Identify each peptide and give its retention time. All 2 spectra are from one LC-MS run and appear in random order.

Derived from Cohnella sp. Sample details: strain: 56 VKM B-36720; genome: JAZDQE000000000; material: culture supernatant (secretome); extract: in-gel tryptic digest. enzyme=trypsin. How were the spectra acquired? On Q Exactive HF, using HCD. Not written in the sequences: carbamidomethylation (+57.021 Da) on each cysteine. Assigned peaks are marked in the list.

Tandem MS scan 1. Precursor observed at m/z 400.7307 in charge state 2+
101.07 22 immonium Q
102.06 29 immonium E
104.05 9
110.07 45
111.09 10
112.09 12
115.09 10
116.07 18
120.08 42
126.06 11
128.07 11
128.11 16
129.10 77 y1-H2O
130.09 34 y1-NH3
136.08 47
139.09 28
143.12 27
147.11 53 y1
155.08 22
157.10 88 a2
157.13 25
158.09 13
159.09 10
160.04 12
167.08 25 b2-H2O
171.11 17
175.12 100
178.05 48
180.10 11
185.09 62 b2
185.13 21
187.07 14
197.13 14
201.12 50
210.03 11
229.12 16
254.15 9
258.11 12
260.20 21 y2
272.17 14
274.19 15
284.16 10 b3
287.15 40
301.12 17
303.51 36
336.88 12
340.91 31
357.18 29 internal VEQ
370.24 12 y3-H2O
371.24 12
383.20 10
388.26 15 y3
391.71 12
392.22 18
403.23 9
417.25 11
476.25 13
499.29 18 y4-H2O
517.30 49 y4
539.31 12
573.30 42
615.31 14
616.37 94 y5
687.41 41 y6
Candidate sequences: {"(+42.01)-AAVEQLK": 0.85, "none of these": 0.15}
RT (min): 32.8

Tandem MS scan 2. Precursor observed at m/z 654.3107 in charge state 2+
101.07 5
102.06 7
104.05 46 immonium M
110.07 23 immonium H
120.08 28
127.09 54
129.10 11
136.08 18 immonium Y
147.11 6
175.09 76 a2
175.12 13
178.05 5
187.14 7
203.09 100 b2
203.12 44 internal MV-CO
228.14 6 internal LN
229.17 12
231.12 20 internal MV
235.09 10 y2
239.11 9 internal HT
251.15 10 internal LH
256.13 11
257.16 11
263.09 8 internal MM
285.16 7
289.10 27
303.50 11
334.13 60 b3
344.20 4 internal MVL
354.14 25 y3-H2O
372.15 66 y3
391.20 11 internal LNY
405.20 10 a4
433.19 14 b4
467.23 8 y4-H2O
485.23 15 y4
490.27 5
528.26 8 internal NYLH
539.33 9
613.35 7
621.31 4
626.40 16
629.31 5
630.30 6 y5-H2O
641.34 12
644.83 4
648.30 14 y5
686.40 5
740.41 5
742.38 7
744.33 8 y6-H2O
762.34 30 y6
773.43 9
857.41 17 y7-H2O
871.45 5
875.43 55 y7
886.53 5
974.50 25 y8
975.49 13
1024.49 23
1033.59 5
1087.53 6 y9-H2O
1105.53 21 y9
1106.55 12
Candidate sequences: {"AMMVLNYLHTD": 0.99}
RT (min): 55.9